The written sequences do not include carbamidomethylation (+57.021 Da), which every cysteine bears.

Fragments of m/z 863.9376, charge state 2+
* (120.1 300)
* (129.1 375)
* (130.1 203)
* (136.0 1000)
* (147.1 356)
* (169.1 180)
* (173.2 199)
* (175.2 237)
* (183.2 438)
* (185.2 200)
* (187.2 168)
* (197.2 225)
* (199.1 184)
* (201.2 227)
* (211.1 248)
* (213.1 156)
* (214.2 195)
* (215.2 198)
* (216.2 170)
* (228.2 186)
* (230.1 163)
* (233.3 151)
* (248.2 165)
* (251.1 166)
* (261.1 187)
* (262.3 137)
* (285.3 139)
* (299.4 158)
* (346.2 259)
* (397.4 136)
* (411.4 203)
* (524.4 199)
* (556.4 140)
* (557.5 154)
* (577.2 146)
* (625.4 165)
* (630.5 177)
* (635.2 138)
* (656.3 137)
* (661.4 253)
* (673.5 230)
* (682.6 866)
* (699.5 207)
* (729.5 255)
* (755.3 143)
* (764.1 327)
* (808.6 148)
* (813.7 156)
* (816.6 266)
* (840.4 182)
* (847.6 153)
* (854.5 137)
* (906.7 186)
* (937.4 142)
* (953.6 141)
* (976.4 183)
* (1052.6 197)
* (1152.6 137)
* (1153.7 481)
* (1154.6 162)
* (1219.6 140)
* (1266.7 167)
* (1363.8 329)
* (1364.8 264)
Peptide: LSYPITDEFHLYTK - very high, 99%
Molecular formula: C82H119N17O24
Theoretical neutral mass: 1725.8614 Da
Matched intensity: 50%
Bonds covered: 12 of 13
Precursor neutral mass: 1725.861 Da
Peaks accounted for: 147.1 = y1; 248.2 = y2; 411.4 = y3; 524.4 = y4; 661.4 = y5; 808.6 = y6; 937.4 = y7; 1052.6 = y8; 1153.7 = y9; 1266.7 = y10; 1363.8 = y11; 682.6 = y11++; 764.1 = y12++; 201.2 = b2; 129.1 = y1-H2O; 183.2 = b2-H2O; 346.2 = b3-H2O; 556.4 = b5-H2O; 173.2 = a2; 120.1 = F immonium; 136.0 = Y immonium; 1154.6 = y9 M+1; 1364.8 = y11 M+1

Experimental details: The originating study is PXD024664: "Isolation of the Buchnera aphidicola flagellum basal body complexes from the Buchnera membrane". Material from Buchnera aphidicola str. APS (Acyrthosiphon pisum) was analysed. Recorded for this sample: strain: APS (symbiont of Acyrthosiphon pisum); material: Buchnera cells isolated from pea aphids; host: Acyrthosiphon pisum line LSR1, 4th instar. The peptides come from proteins digested with trypsin. Acquisition was done on Orbitrap Fusion. Low-resolution MS/MS; allow 0.5 m/z on fragment masses.